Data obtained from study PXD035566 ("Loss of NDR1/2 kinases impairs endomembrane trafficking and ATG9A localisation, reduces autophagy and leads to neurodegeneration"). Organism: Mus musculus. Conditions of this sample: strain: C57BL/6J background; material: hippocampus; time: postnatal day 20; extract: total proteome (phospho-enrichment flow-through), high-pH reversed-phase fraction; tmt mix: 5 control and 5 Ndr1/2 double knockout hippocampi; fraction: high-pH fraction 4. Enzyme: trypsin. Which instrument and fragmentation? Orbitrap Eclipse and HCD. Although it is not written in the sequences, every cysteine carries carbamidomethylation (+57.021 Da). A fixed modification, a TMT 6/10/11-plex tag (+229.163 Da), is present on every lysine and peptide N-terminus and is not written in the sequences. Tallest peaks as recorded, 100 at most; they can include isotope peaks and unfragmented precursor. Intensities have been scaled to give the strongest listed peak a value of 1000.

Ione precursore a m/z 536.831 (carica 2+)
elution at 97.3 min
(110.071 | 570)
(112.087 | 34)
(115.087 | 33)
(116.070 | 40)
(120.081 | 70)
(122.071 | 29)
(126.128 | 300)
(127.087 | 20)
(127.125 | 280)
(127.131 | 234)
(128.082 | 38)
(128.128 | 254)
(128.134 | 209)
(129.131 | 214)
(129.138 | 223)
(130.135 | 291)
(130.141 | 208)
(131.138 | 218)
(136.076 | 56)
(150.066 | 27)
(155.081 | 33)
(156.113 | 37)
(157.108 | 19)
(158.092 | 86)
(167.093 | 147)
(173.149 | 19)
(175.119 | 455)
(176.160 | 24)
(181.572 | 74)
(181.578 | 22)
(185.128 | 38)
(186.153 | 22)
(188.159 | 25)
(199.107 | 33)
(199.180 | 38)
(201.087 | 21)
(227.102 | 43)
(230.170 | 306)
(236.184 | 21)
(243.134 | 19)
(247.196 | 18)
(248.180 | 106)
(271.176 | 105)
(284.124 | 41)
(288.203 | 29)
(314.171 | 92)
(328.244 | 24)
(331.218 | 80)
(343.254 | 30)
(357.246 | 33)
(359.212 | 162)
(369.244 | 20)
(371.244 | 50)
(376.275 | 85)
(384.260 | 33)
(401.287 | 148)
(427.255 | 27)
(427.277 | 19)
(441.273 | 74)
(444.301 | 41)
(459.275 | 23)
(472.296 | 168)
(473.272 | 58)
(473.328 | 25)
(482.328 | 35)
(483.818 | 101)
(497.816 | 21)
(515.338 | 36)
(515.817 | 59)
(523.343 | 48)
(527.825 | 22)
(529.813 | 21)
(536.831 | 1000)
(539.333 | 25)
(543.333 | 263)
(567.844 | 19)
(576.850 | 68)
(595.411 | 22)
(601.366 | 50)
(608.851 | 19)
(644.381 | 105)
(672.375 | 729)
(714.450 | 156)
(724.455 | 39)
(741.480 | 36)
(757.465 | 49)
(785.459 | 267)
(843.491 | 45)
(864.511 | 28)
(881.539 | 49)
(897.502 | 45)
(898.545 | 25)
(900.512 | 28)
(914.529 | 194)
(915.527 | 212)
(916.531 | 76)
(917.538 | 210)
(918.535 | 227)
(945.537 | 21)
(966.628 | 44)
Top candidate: ELAELIR
Conf.: 65%
Runners-up: ELAEILR (10%); EIAELLR (10%); ELAELLR (10%)
The sequence fits with Ile and with Leu.
Neutral mass: 1071.647 Da
Fragment assignments (top candidate):
- y1, 175.12
- y2, 288.20
- y3, 401.29
- y5, 601.37
- y6, 714.45
- b1, 359.21
- b2, 472.30
- b3, 543.33
- b4, 672.38
- b5, 785.46
- b6, 898.55
- y1-H2O, 157.11
- y1-NH3, 158.09
- y2-NH3, 271.18
- y3-NH3, 384.26
- a1, 331.22
- a2, 444.30
- a3, 515.34
- a4, 644.38
- a5, 757.47
- precursor-H2O 2+, 527.83
- precursor 2+, 536.83
- LAE internal, 314.17
- LAEL internal, 427.26
- R-NH3 immonium, 112.09
- tag ion, 230.17
- tag reporter, 126.13
- tag reporter, 127.13
- tag reporter, 127.13
- tag reporter, 128.13
- tag reporter, 128.13
- tag reporter, 129.13
- tag reporter, 129.14
- tag reporter, 130.14
- tag reporter, 130.14
- tag reporter, 131.14